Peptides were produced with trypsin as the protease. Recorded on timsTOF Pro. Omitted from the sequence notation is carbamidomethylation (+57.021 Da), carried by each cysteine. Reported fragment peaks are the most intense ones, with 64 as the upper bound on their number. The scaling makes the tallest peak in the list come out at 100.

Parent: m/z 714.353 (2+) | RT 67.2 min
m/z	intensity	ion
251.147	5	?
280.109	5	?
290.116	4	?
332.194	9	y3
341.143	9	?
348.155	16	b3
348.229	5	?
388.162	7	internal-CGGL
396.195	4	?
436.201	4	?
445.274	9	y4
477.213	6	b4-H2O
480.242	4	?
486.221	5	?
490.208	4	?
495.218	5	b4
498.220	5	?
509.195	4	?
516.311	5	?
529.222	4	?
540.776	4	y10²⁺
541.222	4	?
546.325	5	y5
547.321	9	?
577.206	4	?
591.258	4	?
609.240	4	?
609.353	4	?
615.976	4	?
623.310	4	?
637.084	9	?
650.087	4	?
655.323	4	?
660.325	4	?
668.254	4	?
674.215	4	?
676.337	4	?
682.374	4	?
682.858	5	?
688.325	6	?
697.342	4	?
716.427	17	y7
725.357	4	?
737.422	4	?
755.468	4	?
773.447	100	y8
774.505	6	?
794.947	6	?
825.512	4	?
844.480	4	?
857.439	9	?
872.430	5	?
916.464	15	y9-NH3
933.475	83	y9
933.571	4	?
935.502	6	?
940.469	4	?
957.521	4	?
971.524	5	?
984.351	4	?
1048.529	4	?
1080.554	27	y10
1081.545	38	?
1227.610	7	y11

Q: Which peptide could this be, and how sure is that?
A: EAFFCGGLTLGQK
Confidence in the match: 0.99

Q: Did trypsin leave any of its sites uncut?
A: Count: 0.